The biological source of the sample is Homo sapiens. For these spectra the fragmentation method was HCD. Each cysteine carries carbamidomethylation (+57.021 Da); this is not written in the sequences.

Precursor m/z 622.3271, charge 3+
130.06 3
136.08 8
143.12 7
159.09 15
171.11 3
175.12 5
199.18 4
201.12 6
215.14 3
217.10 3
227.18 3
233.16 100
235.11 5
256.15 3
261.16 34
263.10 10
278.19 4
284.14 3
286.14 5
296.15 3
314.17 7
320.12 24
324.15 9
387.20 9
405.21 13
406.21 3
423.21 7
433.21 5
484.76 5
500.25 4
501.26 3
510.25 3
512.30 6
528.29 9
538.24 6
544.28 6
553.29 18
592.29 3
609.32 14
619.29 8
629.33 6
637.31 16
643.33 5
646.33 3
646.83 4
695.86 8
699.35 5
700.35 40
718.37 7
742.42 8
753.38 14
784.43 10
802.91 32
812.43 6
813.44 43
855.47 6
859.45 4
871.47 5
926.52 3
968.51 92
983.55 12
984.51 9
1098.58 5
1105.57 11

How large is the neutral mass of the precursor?
M = (m/z − 1.00728) × 3 = 1863.959 Da.

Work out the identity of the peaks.
| m/z | ion |
|---|---|
| 175.12 | y1 +R |
| 528.29 | y4 +PQQ |
| 629.33 | y5 +T |
| 742.42 | y6 +L |
| 871.47 | y7 +E |
| 968.51 | y8 +P |
| 484.76 | y8++ |
| 1105.57 | y9 +H |
| 553.29 | y9++ |
| 646.33 | y10++ +W |
| 695.86 | y11++ +V |
| 753.38 | y12++ +D |
| 802.91 | y13++ +V |
| 859.45 | y14++ +I |
| 261.16 | b2 +FI |
| 544.28 | y9-H2O++ |
| 233.16 | a2 |
| 215.14 | int(LT) |
| 296.15 | int(WH-CO) |
| 314.17 | int(VDV) |
| 324.15 | int(WH) |
| 423.21 | int(VWH) |
| 500.25 | int(VDVW) |
| 538.24 | int(DVWH) |
| 159.09 | immonium W |
| 646.83 | y10++ M+1 |

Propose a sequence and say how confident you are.
FIVDVWHPELTPQQR [99%]

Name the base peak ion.
The ion a2 gives the peak at m/z 233.16; it corresponds to the first 2 residues (FI), charge 1+, minus CO.

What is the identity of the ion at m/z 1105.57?
m/z 1105.57 is assigned as y9, that is, the last 9 residues (HPELTPQQR), charge 1+.

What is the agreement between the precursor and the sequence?
The expected m/z is 622.3283, making the error -2.0 ppm.